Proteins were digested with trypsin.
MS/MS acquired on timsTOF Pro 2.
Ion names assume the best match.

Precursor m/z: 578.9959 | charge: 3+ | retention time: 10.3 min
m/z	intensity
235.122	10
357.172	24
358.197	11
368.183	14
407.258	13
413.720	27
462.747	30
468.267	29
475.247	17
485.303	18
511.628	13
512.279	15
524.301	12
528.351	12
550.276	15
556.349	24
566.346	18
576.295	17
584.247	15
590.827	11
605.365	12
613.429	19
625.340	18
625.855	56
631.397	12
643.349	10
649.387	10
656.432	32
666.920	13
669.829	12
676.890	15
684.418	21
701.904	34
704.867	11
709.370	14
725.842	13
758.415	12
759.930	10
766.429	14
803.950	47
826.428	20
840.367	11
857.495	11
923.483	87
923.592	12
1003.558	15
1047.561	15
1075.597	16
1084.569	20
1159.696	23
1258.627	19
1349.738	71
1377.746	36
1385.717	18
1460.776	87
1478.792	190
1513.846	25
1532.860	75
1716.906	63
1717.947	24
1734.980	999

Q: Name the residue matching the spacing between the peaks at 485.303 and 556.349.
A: Taking the difference yields 71.046, in agreement with alanine (A), residue mass 71.037.

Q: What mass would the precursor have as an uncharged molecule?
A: That works out to 1733.966 Da: (m/z − 1.00728) × 3.

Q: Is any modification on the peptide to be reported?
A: No modification to report.

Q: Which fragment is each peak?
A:
m/z 475.247: y5
m/z 576.295: y6 +T
m/z 826.428: y8 +HI
m/z 413.720: y8^2+
m/z 923.483: y9 +P
m/z 625.855: y13^2+
m/z 1349.738: y14 +V
m/z 1478.792: y15 +E
m/z 803.950: y16^2+ +K
m/z 485.303: b4
m/z 556.349: b5 +A
m/z 1159.696: b11
m/z 701.904: b14^2+ +TAA
m/z 766.429: b15^2+ +E
m/z 1460.776: y15-18
m/z 1513.846: b15-18
m/z 1734.980: parent
m/z 357.172: internal EVAG

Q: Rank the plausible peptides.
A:
1. KKEVAGAKPHITAAEGK (very high)